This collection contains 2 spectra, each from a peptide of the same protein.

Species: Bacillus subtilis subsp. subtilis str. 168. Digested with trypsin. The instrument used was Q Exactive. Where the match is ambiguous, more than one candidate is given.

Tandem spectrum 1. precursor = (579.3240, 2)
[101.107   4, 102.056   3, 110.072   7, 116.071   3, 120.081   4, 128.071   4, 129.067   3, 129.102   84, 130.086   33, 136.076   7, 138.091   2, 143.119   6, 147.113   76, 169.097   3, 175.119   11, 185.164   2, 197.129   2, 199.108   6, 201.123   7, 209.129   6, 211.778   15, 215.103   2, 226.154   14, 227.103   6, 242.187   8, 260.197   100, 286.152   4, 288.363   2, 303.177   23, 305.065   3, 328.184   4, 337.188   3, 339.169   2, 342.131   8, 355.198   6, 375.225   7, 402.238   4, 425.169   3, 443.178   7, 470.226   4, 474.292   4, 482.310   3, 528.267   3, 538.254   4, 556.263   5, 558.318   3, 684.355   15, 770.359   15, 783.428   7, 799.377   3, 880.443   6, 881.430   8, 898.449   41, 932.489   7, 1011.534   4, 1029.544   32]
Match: KPEDTIVDIK (confident)
Peak identities: [(147.113, "y1"), (260.197, "y2"), (375.225, "y3"), (474.292, "y4"), (932.489, "y8"), (1029.544, "y9"), (226.154, "b2"), (355.198, "b3"), (470.226, "b4"), (684.355, "b6"), (783.428, "b7"), (898.449, "b8"), (1011.534, "b9"), (129.102, "y1-H2O"), (130.086, "y1-NH3"), (242.187, "y2-H2O"), (209.129, "b2-NH3"), (337.188, "b3-H2O"), (880.443, "b8-H2O"), (881.430, "b8-NH3"), (101.107, "a1"), (199.108, "int PE-CO"), (215.103, "int VD"), (227.103, "int PE"), (328.184, "int IVD"), (342.131, "int PED"), (443.178, "int PEDT"), (556.263, "int PEDTI"), (102.056, "Imm-E")]

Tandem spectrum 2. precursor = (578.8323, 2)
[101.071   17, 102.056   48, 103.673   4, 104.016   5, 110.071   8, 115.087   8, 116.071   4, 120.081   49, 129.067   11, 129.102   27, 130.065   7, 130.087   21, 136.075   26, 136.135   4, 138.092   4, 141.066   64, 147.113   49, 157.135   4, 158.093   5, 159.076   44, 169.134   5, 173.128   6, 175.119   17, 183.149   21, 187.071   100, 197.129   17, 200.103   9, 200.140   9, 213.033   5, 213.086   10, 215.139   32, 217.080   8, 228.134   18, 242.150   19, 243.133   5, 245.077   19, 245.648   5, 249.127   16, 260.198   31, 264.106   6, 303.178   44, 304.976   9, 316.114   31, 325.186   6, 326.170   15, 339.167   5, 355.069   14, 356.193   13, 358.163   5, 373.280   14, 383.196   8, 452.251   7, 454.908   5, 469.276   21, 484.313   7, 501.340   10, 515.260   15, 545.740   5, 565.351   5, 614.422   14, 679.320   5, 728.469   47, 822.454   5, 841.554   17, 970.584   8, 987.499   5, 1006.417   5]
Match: ADELNLQILK (confident)
Peak identities: [(147.113, "y1"), (260.198, "y2"), (373.280, "y3"), (501.340, "y4"), (614.422, "y5"), (728.469, "y6"), (841.554, "y7"), (970.584, "y8"), (187.071, "b2"), (316.114, "b3"), (129.102, "y1-H2O"), (130.087, "y1-NH3"), (484.313, "y4-NH3"), (159.076, "a2"), (356.193, "int NLQ"), (358.163, "int DEL"), (469.276, "int LNLQ"), (101.071, "Imm-Q"), (102.056, "Imm-E")]

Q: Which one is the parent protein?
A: Protein AroA(G) (aroA, P39912).

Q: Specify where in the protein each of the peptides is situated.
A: ADELNLQILK (13-22), KPEDTIVDIK (101-110).

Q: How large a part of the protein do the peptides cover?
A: A total of 20 of 358 residues (6%).